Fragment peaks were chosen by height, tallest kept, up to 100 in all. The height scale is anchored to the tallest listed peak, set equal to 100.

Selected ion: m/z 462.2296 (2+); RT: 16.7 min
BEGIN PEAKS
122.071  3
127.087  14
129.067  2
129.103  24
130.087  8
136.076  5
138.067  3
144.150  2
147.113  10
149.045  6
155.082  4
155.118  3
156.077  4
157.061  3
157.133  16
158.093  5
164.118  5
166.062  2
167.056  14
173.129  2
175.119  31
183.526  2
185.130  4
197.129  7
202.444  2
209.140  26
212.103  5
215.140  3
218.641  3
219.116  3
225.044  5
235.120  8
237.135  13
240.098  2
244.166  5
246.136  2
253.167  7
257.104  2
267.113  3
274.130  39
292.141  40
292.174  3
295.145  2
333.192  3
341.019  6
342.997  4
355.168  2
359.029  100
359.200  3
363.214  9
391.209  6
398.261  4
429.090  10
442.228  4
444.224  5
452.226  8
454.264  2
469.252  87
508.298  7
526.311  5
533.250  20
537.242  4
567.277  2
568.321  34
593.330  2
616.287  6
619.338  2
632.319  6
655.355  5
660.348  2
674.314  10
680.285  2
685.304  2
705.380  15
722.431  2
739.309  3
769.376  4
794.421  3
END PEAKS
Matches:
#1 GPHVPNM(+15.99)R: 99%
Modified residues: oxidation on M7; Error: +0.4 ppm; Intensity explained: 42%; Bond coverage: 4 of 7; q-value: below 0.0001; Protein match: Threonine--tRNA ligase (thrS, B4ETK6); Organism: Proteus mirabilis; Stretches of unproven order: G1-P2, P5-M7
Interpreted peaks: 175.119 = y1, 533.250 = y4, 632.319 = y5, 769.376 = y6, 155.082 = b2, 292.141 = b3, 391.209 = b4, 158.093 = y1-NH3, 469.252 = y4-CH4SO, 568.321 = y5-CH4SO, 705.380 = y6-CH4SO, 274.130 = b3-H2O, 127.087 = a2, 363.214 = a4

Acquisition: Species in the dataset: Candida albicans and Proteus mirabilis HI4320. Proteins were subjected to digestion with trypsin. What were the spectra measured on? Q Exactive HF.